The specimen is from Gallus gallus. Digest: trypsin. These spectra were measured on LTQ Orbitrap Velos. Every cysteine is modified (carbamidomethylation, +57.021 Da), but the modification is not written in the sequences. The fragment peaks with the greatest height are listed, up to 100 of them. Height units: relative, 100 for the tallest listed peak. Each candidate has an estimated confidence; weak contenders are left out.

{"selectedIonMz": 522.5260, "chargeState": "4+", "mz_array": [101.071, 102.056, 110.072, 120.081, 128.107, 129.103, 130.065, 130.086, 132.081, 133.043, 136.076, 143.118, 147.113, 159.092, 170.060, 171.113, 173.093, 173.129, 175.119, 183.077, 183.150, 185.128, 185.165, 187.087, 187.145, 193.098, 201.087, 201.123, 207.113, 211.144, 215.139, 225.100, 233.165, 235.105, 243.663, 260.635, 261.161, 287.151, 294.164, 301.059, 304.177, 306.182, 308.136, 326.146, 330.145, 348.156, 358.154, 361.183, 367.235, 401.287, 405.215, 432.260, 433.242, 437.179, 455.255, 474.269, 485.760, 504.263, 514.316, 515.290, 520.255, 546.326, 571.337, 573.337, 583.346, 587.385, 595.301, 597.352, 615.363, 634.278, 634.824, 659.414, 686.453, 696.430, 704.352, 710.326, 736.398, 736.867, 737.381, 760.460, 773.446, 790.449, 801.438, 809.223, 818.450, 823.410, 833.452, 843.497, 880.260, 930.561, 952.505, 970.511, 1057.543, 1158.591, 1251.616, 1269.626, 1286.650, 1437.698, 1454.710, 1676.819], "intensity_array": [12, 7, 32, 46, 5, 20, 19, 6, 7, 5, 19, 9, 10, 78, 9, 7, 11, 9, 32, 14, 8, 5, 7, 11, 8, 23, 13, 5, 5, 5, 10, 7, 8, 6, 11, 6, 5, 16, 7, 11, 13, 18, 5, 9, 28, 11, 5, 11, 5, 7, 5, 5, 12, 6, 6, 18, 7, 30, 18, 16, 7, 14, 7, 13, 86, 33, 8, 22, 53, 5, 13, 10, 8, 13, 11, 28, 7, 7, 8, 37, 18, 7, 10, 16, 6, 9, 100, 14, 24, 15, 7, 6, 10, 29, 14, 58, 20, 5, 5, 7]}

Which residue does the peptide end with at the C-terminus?
The residue is arginine (R).

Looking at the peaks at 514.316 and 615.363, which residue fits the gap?
The spacing of 101.047 matches threonine (T), whose residue mass is 101.048.

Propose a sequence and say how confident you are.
{"FRPLTWQTSHPYVLADR": 0.99}

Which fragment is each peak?
101.071 (immonium Q) | 110.072 (immonium H) | 120.081 (immonium F) | 136.076 (immonium Y) | 159.092 (immonium W) | 175.119 (y1) | 183.150 (internal PL-CO) | 185.128 (internal LA) | 187.145 (internal LT-CO) | 211.144 (internal PL) | 215.139 (internal LT) | 225.100 (internal SH) | 287.151 (b2-NH3) | 304.177 (b2) | 308.136 (internal TSH-H2O) | 326.146 (internal TSH) | 361.183 (y3) | 474.269 (y4) | 485.760 (y8++) | 514.316 (b4) | 573.337 (y5) | 597.352 (b5-H2O) | 615.363 (b5) | 634.824 (y11-H2O++) | 736.398 (y6) | 736.867 (y12++) | 773.446 (a6) | 801.438 (b6) | 833.452 (y7) | 952.505 (y8-H2O) | 970.511 (y8) | 1057.543 (y9) | 1158.591 (y10) | 1269.626 (y11-NH3) | 1286.650 (y11) | 1454.710 (y12-H2O)

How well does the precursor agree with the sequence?
Calculation gives m/z 522.5260, hence an error of 0.0 ppm.

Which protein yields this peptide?
BMS1, ribosome biosis factor (BMS1, A0A8V0YGR9), residues 244 to 260.

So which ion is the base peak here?
The ion y7 accounts for m/z 833.452: the last 7 residues (PYVLADR), charge 1+.